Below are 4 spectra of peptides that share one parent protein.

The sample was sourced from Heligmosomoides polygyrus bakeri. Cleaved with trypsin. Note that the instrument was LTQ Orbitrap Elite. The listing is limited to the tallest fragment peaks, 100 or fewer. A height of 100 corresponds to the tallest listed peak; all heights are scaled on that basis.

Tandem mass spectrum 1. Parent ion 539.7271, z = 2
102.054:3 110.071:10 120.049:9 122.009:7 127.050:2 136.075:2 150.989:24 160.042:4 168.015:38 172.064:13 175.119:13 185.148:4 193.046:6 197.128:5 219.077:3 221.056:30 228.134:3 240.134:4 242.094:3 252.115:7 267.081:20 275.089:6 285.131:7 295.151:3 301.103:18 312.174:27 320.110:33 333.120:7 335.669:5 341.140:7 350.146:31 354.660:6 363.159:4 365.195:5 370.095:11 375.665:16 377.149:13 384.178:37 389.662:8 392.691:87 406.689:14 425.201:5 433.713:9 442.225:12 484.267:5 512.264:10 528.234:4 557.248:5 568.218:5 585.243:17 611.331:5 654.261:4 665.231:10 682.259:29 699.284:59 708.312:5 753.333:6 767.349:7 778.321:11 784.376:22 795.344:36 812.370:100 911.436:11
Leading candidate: NGEFHNLVC[+45.9877], very likely
Marked peaks: 168.015 is y1, 267.081 is y2, 585.243 is b5, 699.284 is b6, 350.146 is b6++, 812.370 is b7, 406.689 is b7++, 911.436 is b8, 568.218 is b5-NH3, 682.259 is b6-NH3, 341.140 is b6-H2O++, 795.344 is b7-NH3, 557.248 is a5, 784.376 is a7, 228.134 is internal NL, 365.195 is internal HNL, 512.264 is internal FHNL, 102.054 is E immonium, 110.071 is H immonium

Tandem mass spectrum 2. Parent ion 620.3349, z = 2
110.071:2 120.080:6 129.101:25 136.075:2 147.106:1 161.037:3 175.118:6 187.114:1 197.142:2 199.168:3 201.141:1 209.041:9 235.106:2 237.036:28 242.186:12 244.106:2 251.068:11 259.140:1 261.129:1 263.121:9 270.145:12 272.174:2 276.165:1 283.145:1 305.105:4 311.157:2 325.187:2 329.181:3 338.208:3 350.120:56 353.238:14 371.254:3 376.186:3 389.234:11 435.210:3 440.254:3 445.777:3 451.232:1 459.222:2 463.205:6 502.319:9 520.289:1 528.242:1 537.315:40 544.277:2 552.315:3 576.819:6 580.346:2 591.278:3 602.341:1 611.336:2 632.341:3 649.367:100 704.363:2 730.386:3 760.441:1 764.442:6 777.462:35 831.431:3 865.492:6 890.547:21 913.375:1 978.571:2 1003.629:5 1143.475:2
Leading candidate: SC[+45.9877]LLKPYLTR, near certain
Marked peaks: 175.118 is y1, 276.165 is y2, 552.315 is y4, 649.367 is y5, 325.187 is y5++, 777.462 is y6, 389.234 is y6++, 890.547 is y7, 445.777 is y7++, 1003.629 is y8, 502.319 is y8++, 576.819 is y9++, 237.036 is b2, 350.120 is b3, 463.205 is b4, 259.140 is y2-NH3, 632.341 is y5-NH3, 760.441 is y6-NH3, 209.041 is a2, 435.210 is a4, 242.186 is internal LK, 136.075 is Y immonium

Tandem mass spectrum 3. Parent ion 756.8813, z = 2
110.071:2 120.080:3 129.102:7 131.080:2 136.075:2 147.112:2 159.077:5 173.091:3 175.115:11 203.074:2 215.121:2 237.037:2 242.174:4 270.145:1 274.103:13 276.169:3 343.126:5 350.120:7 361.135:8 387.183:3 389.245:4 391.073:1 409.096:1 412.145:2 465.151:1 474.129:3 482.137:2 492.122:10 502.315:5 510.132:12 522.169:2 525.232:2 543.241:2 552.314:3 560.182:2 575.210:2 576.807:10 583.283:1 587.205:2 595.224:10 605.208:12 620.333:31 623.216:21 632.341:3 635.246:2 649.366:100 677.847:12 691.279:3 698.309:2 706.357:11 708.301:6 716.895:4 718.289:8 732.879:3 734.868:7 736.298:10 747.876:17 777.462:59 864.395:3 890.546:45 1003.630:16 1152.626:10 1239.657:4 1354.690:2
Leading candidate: TGDSC[+45.9877]LLKPYLTR, near certain
Marked peaks: 276.169 is y2, 552.314 is y4, 649.366 is y5, 777.462 is y6, 890.546 is y7, 1003.630 is y8, 502.315 is y8++, 1152.626 is y9, 1239.657 is y10, 620.333 is y10++, 1354.690 is y11, 677.847 is y11++, 706.357 is y12++, 159.077 is b2, 274.103 is b3, 361.135 is b4, 510.132 is b5, 623.216 is b6, 736.298 is b7, 864.395 is b8, 632.341 is y5-NH3, 343.126 is b4-H2O, 492.122 is b5-H2O, 605.208 is b6-H2O, 718.289 is b7-H2O, 131.080 is a2, 482.137 is a5, 595.224 is a6, 708.301 is a7, 747.876 is parent-H2O++, 237.037 is internal SC[+45.9877], 350.120 is internal SC[+45.9877]L, 465.151 is internal DSC[+45.9877]L, 136.075 is Y immonium

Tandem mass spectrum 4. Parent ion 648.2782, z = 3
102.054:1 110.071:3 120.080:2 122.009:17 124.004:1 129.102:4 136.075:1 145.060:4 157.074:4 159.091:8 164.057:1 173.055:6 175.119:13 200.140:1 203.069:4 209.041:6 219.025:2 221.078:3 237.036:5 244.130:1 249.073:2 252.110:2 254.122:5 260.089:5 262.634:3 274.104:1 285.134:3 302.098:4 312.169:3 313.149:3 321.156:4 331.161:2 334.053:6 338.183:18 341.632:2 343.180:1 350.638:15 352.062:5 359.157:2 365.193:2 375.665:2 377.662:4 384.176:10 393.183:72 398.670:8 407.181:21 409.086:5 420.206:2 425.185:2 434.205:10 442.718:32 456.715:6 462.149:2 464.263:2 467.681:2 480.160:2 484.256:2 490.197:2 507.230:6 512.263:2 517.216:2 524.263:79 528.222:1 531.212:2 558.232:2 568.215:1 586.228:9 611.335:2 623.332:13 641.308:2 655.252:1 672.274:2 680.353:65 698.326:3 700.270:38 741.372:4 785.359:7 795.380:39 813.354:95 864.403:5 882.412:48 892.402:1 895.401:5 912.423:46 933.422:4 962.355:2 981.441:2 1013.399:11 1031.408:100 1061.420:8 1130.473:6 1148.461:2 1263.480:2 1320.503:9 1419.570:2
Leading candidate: N[+0.9840]GEFHNLVC[+45.9877]SDGVWYR, near certain
Marked peaks: 175.119 is y1, 338.183 is y2, 524.263 is y3, 262.634 is y3++, 623.332 is y4, 312.169 is y4++, 680.353 is y5, 795.380 is y6, 882.412 is y7, 1031.408 is y8, 1130.473 is y9, 173.055 is b2, 302.098 is b3, 586.228 is b5, 700.270 is b6, 350.638 is b6++, 813.354 is b7, 407.181 is b7++, 912.423 is b8, 456.715 is b8++, 1061.420 is b9, 531.212 is b9++, 1148.461 is b10, 1263.480 is b11, 1320.503 is b12, 1419.570 is b13, 321.156 is y2-NH3, 254.122 is y3-NH3++, 864.403 is y7-H2O, 1013.399 is y8-H2O, 568.215 is b5-H2O, 341.632 is b6-H2O++, 398.670 is b7-NH3++, 895.401 is b8-NH3, 145.060 is a2, 274.104 is a3, 558.232 is a5, 672.274 is a6, 785.359 is a7, 209.041 is internal C[+45.9877]S-CO, 219.025 is internal C[+45.9877]S-H2O, 221.078 is internal VC[+45.9877]-CO, 237.036 is internal C[+45.9877]S, 249.073 is internal VC[+45.9877], 252.110 is internal HN, 260.089 is internal SDG, 285.134 is internal FH, 334.053 is internal C[+45.9877]SD-H2O, 352.062 is internal C[+45.9877]SD, 359.157 is internal SDGV, 365.193 is internal HNL, 409.086 is internal C[+45.9877]SDG, 464.263 is internal HNLV, 512.263 is internal FHNL, 528.222 is internal EFHN, 102.054 is E immonium, 110.071 is H immonium, 120.080 is F immonium, 136.075 is Y immonium, 159.091 is W immonium

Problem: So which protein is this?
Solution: Sushi domain-containing protein (HPBE_LOCUS14078, A0A183FZB9).

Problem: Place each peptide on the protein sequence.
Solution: TGDSCLLKPYLTR (20-32), SCLLKPYLTR (23-32), NGEFHNLVC (62-70), NGEFHNLVCSDGVWYR (62-77).

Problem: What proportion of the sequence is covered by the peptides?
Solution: 32% (29 of 91 residues).